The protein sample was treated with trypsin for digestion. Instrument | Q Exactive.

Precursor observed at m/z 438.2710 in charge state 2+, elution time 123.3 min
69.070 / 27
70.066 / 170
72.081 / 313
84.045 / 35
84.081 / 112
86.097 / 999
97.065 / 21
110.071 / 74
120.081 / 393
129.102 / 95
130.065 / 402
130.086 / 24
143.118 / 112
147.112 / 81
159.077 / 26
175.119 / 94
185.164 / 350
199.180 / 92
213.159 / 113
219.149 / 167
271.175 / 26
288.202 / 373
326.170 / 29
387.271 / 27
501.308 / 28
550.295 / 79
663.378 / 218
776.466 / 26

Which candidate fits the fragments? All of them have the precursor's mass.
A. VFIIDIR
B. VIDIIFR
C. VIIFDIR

C fits best.

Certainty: confident, 99%
Annotated peaks:
* 175.119 = y1
* 288.202 = y2
* 550.295 = y4
* 663.378 = y5
* 776.466 = y6
* 213.159 = b2
* 271.175 = y2-NH3
* 185.164 = a2
* 72.081 = V immonium
* 86.097 = L/I immonium
* 120.081 = F immonium